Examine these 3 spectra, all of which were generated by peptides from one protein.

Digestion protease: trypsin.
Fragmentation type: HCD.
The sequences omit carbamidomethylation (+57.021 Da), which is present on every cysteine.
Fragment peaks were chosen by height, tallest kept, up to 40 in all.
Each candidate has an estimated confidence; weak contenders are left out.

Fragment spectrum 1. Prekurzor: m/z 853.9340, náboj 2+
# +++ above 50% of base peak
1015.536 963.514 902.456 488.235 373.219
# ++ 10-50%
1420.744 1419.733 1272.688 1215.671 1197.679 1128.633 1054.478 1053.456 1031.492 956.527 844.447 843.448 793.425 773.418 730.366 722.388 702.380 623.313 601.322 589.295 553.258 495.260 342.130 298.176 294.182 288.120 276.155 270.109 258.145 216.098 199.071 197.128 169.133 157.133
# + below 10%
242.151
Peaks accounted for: 373.219 [y3 +PTR], 589.295 [y5 +TD], 702.380 [y6 +I], 773.418 [y7 +A], 902.456 [y8 +E], 1015.536 [y9 +L], 1128.633 [y10 +L], 1215.671 [y11 +S], 1272.688 [y12 +G], 1419.733 [y13 +F], 288.120 [b3 +ESA], 199.071 [b2-H2O], 270.109 [b3-H2O], 258.145 [internal-GSL], 1420.744 [y13 M+1]
Assignment: ESAFGSLLEAITDPTR, probability 99%

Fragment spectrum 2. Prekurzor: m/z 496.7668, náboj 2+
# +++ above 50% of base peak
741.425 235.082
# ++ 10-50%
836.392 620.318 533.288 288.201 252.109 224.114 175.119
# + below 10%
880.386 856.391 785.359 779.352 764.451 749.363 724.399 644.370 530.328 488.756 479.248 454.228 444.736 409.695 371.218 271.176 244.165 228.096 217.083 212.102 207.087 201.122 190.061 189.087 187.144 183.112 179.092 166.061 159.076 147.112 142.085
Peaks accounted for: 175.119 [y1 +R], 288.201 [y2 +I], 530.328 [y4 +IE], 644.370 [y5 +N], 741.425 [y6 +P], 371.218 [y6++], 252.109 [b2 +NH], 271.176 [y2-NH3], 724.399 [y6-NH3], 235.082 [b2-NH3], 224.114 [a2], 212.102 [internal-PN], 454.228 [internal-PNIE]
Assignment: NHPNIEIR, probability 99%
Probable co-eluting peptide: SASESGGMLR, 2+, precursor 497.73. Ions: 159.076 [b2], 533.288 [y5], 620.318 [y6], 749.363 [y7], 836.392 [y8]

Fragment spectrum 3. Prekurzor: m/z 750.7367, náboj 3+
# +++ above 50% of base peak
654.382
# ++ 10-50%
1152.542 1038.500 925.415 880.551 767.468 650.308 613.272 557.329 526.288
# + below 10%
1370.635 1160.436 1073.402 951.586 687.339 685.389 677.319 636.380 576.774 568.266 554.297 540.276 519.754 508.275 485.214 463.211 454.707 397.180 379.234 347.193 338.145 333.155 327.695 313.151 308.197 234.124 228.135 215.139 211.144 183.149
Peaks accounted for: 347.193 [y3 +AEK], 557.329 [y5 +PL], 654.382 [y6 +P], 327.695 [y6++], 767.468 [y7 +L], 880.551 [y8 +L], 951.586 [y9 +A], 338.145 [b3 +AEH], 485.214 [b4 +F], 613.272 [b5 +Q], 925.415 [b8 +PTN], 463.211 [b8++], 1038.500 [b9 +I], 519.754 [b9++], 1152.542 [b10 +N], 576.774 [b10++], 650.308 [b11++ +F], 1370.635 [b12 +A], 568.266 [b10-NH3++], 677.319 [b12-NH3++], 183.149 [internal-LP-CO], 211.144 [internal-LP], 228.135 [internal-NI], 308.197 [internal-LPP], 313.151 [internal-PTN], 333.155 [internal-NFA], 379.234 [internal-PPLA], 508.275 [internal-PPLAE], 540.276 [internal-PTNIN]
Assignment: AEHFQPTNINFALLPPLAEK, probability 99%

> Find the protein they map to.
Methylenetetrahydrofolate--tRNA-(uracil-5-)-methyltransferase TrmFO (trmFO, Q6MHW5, Bdellovibrio bacteriovorus).

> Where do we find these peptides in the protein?
NHPNIEIR (116-123), ESAFGSLLEAITDPTR (381-396), AEHFQPTNINFALLPPLAEK (397-416).

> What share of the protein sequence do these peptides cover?
10% of the protein: 44 of 440 residues.